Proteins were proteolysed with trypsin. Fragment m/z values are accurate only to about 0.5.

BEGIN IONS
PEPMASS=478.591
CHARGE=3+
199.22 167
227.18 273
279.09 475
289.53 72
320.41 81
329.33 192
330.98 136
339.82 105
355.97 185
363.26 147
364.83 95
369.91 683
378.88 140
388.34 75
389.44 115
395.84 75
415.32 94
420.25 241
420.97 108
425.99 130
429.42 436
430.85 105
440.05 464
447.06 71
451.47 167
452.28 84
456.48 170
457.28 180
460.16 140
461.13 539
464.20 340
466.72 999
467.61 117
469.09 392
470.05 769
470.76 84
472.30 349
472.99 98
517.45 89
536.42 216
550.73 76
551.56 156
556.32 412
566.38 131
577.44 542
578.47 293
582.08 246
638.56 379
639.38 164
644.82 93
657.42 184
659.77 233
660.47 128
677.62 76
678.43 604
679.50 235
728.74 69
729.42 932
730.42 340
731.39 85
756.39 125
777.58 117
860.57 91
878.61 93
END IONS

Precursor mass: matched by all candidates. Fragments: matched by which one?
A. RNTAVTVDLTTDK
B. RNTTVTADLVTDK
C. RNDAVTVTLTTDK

Option C: RNDAVTVTLTTDK. Matches among the b and y ions: 11 for A, 6 for B and 22 for C.

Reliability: 99%
Annotated peaks:
363.26: y3
464.20: y4
577.44: y5
289.53: y5^2
678.43: y6
339.82: y6^2
777.58: y7
389.44: y7^2
878.61: y8
440.05: y8^2
457.28: b4
556.32: b5
657.42: b6
329.33: b6^2
756.39: b7
378.88: b7^2
429.42: b8^2
536.42: b10^2
369.91: b7-H2O^2
679.50: y6 iso1